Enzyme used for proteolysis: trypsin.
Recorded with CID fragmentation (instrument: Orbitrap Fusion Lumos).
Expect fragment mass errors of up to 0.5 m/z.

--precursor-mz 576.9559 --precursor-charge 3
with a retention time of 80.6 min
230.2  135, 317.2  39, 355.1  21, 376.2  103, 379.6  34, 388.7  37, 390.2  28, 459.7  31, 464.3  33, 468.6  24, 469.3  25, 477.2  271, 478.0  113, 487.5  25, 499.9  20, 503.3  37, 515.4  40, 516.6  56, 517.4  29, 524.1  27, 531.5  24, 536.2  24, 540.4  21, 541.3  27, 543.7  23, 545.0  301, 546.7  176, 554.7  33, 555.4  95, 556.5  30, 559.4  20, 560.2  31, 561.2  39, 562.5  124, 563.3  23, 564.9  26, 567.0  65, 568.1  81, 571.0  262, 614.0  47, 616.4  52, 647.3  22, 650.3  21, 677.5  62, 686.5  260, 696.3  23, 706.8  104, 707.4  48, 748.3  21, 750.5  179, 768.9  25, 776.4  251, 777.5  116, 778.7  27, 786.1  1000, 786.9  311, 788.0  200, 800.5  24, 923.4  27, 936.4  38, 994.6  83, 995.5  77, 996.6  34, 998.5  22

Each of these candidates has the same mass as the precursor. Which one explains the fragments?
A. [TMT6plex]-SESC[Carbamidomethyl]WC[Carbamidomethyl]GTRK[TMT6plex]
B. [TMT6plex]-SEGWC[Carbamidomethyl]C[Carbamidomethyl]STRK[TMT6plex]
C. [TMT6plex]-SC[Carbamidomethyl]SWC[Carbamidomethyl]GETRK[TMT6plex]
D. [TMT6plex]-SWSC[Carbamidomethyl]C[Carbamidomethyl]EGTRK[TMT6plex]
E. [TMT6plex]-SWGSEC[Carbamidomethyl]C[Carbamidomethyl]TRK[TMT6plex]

E, [TMT6plex]-SWGSEC[Carbamidomethyl]C[Carbamidomethyl]TRK[TMT6plex]. Matched fragment ions of the b and y series: 4 for A, 6 for B, 6 for C, 7 for D and 12 for E.

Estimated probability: 99%
Peak identities:
ion	m/z
y5++	477.2
precursor-H2O+++	571.0
b5+ or y4-NH3+	776.4
y9++	706.8
y1+	376.2
b9++	677.5
y8++	614.0
b6+	936.4
b2+	503.3
b3+	560.2
b4+	647.3